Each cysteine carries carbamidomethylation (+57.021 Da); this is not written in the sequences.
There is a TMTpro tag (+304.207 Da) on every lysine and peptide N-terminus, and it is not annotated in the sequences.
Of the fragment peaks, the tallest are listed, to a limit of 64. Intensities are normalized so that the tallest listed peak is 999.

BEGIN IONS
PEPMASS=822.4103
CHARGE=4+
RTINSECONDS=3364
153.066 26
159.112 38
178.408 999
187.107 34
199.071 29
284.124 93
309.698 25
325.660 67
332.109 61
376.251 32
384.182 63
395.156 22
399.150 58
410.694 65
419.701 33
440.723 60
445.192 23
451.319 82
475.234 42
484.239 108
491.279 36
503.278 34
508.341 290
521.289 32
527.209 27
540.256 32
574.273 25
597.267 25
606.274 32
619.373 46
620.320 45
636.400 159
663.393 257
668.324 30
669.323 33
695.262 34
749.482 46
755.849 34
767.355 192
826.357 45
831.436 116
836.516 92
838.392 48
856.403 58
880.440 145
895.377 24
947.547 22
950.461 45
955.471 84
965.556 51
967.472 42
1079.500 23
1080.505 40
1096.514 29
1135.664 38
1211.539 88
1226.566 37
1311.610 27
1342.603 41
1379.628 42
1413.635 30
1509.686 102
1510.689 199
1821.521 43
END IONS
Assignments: y1 451.319, y2 508.341, y3 636.400, y4 749.482, y5 836.516, y6 965.556, y8 1135.664, y13(2+) 831.436, b1 376.251, b2 491.279, b3 620.320, b4 767.355, b5 880.440, b6 967.472, b7 1096.514, b8 1211.539, y3-NH3 619.373, y6-H2O 947.547, b10-H2O 1379.628, PEG internal 284.124, SED internal 332.109, PEGD internal 399.150, LSED internal 445.192, PEGDQ internal 527.209
Best candidate: ADEM[Oxidation]LSEDVSVEPEGDQGLESLQGK
Match probability: 99%
PTMs: oxidation on M4; Elemental formula: C125[13C]14H226N30[15N]4O54S; Mass error: +2.0 ppm; Share of listed intensity explained: 38%; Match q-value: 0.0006; Protein: Serine/threonine-protein kinase WNK1 (WNK1, Q9H4A3); Organism: Homo sapiens; Precursor neutral mass: 3285.612 Da

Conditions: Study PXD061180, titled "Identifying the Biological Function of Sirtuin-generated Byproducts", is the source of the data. The sample material stems from Homo sapiens. Conditions of this sample: strain: HCT116; material: cell lysate; extract: soluble fraction after 48-58 °C heat gradient; multiplexed treatments: water control, O-acetyl-ADP-ribose, ADP-ribose, nicotinamide, NAD, AMP (1 mM each). The protein sample was treated with trypsin for digestion. Acquisition: HCD on Orbitrap Fusion Lumos.